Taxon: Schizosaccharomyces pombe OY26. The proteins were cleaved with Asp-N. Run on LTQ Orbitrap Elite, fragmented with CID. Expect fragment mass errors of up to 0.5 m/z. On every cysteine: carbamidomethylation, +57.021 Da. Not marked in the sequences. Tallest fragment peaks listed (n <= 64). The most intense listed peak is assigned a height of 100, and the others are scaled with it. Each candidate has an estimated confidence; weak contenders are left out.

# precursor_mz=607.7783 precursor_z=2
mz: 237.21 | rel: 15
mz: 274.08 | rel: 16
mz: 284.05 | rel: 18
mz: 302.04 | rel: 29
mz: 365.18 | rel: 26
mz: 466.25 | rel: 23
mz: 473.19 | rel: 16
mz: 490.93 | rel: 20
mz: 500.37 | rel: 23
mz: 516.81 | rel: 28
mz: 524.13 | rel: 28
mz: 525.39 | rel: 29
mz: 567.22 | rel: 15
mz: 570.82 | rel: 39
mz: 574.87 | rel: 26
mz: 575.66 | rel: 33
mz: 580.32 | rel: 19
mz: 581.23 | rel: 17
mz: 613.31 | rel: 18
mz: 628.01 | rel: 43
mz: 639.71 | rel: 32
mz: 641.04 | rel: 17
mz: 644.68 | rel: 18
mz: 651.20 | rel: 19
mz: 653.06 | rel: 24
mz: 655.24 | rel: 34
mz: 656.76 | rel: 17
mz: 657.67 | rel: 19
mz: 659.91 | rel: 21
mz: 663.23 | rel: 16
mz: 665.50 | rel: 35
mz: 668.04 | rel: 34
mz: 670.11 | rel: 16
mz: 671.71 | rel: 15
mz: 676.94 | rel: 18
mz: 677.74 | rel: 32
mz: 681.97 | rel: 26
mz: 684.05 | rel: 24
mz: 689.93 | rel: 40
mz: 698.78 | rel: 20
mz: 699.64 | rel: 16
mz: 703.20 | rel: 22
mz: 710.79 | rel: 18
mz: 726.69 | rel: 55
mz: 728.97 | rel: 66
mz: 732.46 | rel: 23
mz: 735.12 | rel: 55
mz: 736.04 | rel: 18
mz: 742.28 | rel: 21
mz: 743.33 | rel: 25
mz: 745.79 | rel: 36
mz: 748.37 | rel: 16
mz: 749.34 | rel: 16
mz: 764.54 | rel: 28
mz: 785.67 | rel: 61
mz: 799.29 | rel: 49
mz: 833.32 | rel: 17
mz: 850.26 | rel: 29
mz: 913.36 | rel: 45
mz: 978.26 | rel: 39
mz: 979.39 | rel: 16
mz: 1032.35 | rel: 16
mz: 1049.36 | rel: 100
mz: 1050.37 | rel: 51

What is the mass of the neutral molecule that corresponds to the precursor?
Computed: 1213.542 Da. Method: (m/z − 1.00728) × 2.

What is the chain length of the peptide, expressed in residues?
10 residues long.

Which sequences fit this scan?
{"DWNGEFTKAF": "confident"}

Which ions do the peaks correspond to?
274.08  a2
284.05  b2-H2O
302.04  b2
365.18  y3
466.25  y4
473.19  b4
613.31  y5
742.28  y6
799.29  y7
833.32  b7-NH3
850.26  b7
913.36  y8
978.26  b8
979.39  b8 M+1
1032.35  b9-NH3
1049.36  b9
1050.37  b9 M+1